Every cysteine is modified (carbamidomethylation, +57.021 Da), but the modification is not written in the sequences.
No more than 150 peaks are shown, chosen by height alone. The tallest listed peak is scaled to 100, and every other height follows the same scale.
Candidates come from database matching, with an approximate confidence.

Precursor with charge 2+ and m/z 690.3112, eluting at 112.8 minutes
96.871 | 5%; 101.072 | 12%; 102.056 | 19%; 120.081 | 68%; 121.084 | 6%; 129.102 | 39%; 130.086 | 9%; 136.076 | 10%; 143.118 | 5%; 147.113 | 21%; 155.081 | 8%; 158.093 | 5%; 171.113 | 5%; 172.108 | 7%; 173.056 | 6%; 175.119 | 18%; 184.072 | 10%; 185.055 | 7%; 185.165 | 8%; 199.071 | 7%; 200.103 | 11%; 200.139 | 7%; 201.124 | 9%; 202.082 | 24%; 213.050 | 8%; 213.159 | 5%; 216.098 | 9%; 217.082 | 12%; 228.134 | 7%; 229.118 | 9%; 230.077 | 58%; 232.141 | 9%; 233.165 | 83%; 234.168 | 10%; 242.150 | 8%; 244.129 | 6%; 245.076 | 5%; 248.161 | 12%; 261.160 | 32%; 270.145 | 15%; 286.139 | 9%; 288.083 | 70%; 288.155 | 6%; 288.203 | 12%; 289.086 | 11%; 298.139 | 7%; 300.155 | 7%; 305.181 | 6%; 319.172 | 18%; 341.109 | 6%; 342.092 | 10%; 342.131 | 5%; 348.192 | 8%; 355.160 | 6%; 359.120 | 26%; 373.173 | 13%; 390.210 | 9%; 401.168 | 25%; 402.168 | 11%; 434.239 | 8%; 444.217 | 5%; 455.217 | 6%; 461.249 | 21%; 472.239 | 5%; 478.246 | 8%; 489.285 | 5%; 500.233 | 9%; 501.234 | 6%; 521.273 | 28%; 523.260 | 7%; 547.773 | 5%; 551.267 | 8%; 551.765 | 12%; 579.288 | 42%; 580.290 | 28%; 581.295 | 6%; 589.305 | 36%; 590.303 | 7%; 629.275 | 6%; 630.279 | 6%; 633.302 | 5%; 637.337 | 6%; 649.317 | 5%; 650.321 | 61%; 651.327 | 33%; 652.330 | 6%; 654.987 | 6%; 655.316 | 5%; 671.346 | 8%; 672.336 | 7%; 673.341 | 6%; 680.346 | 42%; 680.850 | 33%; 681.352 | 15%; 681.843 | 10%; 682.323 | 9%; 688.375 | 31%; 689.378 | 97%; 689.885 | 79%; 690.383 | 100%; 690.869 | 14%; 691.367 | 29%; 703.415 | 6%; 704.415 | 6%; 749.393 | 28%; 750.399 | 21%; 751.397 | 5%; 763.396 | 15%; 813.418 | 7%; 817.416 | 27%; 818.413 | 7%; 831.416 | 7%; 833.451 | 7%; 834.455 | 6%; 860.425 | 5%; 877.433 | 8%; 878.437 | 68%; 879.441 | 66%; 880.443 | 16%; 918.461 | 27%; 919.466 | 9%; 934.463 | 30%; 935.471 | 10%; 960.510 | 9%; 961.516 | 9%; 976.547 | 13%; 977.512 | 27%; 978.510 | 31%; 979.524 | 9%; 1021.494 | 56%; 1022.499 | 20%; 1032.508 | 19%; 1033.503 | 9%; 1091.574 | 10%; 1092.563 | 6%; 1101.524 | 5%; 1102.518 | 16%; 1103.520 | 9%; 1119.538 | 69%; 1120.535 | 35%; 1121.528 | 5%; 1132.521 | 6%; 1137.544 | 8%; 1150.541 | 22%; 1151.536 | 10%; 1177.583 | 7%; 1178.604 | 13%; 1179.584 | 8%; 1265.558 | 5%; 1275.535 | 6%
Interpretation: NDESGNLESWTK (firm)
Chemical formula: C57H86N16O24 | Monoisotopic mass: 1378.6001 Da | Mass error: +5.6 ppm | Backbone bonds with an ion: 11 of 11 | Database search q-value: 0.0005 | Measured neutral mass: 1378.608 Da | Peptide ends: one end was not made by the enzyme | Stretches of unproven order: none
Peak assignments:
* 147.113 = y1
* 248.161 = y2
* 434.239 = y3
* 521.273 = y4
* 650.321 = y5
* 763.396 = y6
* 877.433 = y7
* 934.463 = y8
* 1021.494 = y9
* 1150.541 = y10
* 1265.558 = y11
* 230.077 = b2
* 359.120 = b3
* 129.102 = y1-H2O
* 130.086 = y1-NH3
* 860.425 = y7-NH3
* 1132.521 = y10-H2O
* 213.050 = b2-NH3
* 341.109 = b3-H2O
* 342.092 = b3-NH3
* 202.082 = a2
* 102.056 = immonium E
* 651.327 = y5 M+1
* 652.330 = y5 M+2
* 935.471 = y8 M+1
* 1022.499 = y9 M+1
* 1151.536 = y10 M+1

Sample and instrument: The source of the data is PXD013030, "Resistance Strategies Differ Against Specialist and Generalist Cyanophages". The sample: organism: Synechococcus; treatment: cyanophage infection. For digestion, trypsin was used. How were the spectra acquired? On Q Exactive, using HCD.